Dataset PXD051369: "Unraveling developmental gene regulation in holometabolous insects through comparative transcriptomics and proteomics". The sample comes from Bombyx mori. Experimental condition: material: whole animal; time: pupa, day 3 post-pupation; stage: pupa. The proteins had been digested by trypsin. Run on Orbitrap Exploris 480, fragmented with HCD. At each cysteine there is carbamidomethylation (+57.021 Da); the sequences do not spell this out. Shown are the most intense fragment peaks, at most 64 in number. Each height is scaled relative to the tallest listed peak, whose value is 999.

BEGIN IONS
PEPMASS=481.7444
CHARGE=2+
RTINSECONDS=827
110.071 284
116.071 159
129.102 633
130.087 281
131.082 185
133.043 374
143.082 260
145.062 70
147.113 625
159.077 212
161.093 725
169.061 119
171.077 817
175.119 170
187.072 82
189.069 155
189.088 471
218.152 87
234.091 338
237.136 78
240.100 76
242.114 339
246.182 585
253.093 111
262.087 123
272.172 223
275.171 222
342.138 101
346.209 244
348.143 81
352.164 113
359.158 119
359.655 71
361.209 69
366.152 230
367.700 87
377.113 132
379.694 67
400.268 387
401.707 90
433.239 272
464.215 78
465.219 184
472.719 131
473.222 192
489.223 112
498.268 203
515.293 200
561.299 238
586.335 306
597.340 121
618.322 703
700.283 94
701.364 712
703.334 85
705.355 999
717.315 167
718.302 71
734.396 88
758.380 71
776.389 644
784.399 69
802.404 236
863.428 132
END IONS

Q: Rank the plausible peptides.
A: NNHVHDVK, 0.99

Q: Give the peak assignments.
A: 147.113 = y1 | 246.182 = y2 | 361.209 = y3 | 498.268 = y4 | 597.340 = y5 | 734.396 = y6 | 367.700 = y6 2+ | 366.152 = b3 | 465.219 = b4 | 717.315 = b6 | 359.158 = b6 2+ | 129.102 = y1-H2O | 130.087 = y1-NH3 | 348.143 = b3-H2O | 700.283 = b6-NH3 | 352.164 = internal VHD | 489.223 = internal HVHD | 110.071 = imm. H
Another precursor seems to contribute: CTDADKPR, charge 2, m/z 481.72; its peaks: 175.119 = y1 | 262.087 = b2 | 272.172 = y2 | 377.113 = b3 | 400.268 = y3 | 515.293 = y4 | 586.335 = y5 | 802.404 = y7